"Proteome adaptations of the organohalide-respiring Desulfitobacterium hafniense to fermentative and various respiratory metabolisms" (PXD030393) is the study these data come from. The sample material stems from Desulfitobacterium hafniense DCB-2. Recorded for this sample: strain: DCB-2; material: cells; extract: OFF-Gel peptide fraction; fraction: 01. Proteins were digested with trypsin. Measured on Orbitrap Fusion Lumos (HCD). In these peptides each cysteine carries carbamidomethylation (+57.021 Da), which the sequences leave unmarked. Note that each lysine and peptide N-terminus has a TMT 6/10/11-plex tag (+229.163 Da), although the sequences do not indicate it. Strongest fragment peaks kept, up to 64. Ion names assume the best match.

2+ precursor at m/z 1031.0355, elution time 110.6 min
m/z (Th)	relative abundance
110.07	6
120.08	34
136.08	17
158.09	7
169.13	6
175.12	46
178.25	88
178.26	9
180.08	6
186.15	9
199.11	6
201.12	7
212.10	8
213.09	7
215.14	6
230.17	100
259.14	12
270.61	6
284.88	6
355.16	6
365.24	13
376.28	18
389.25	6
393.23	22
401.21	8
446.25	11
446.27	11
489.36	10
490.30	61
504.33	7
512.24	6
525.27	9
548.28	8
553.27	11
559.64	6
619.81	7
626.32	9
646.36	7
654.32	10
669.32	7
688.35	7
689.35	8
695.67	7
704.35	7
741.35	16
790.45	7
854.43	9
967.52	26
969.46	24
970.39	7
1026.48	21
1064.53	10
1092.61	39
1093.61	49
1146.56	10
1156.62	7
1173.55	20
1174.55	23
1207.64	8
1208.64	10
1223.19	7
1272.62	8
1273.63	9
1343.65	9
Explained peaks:
| m/z | ion |
|---|---|
| 120.08 | imm(F) |
| 136.08 | imm(Y) |
| 158.09 | y1-NH3 |
| 175.12 | y1 |
| 201.12 | int SL |
| 215.14 | int TL |
| 230.17 | intact tag |
| 259.14 | y2-NH3 |
| 365.24 | a1 |
| 389.25 | y3 |
| 393.23 | b1 |
| 401.21 | int AIDT |
| 490.30 | y4 |
| 525.27 | a2 |
| 553.27 | b2 |
| 626.32 | a3 |
| 654.32 | b3 |
| 741.35 | b4 |
| 854.43 | b5 |
| 969.46 | b6 |
| 1026.48 | b7 |
| 1092.61 | y10 |
| 1093.61 | y10+i |
| 1173.55 | b8 |
| 1174.55 | b8+i |
| 1207.64 | y11 |
| 1208.64 | y11+i |
| 1272.62 | b9 |
| 1273.63 | b9+i |
| 1343.65 | b10 |
Candidates, best first:
  YCTSLDGFVAIDTLTR (near certain, 99%)
Modifications: only the fixed ones
Error: +5.5 ppm
Share of listed intensity explained: 63%
Bond coverage: 13 of 15
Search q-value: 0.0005
Measured neutral mass: 2060.056 Da